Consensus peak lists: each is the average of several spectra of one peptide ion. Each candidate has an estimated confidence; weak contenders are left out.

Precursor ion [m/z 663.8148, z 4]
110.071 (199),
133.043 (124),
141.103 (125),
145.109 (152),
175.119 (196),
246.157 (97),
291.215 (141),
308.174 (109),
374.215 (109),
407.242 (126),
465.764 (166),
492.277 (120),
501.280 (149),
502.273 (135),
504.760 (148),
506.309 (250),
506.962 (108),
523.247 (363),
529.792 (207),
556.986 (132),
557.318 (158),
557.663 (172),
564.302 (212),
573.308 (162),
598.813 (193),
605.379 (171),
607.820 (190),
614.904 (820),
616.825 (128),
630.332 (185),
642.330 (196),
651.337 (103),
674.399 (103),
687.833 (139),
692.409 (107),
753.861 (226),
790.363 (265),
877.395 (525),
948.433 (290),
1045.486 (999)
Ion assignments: 110.071 is imm H, 133.043 is imm C(cam), 145.109 is cleaved tag, 175.119 is y(1), 246.157 is y(2), 308.174 is b(1), 374.215 is y(3), 407.242 is b(2), 465.764 is b(7)++, 492.277 is b(8)-H2O++, 501.280 is b(8)++, 502.273 is y(4), 506.309 is b(3), 523.247 is y(9)++, 529.792 is b(9)++, 564.302 is b(10)-H2O++, 573.308 is b(10)++, 605.379 is b(4), 607.820 is b(11)-H2O++, 616.825 is b(11)++, 630.332 is y(5), 674.399 is b(5)-H2O, 687.833 is b(12)-H2O++, 692.409 is b(5), 753.861 is b(13)++, 790.363 is y(6), 877.395 is y(7), 948.433 is y(8), 1045.486 is y(9)
Peptide: [iTRAQ4plex]-YVVVSHTAGSSC[Carbamidomethyl]NTPASC[Carbamidomethyl]QQQAR (0.99)
Modifications: an iTRAQ 4-plex tag on the N-terminus, carbamidomethylation on C12 and carbamidomethylation on C18
Molecular formula: C105[13C]3H174N35[15N]O38S2
Monoisotopic mass: 2651.2302 Da

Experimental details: The sample was sourced from Plasmodium falciparum. Frag. method: HCD.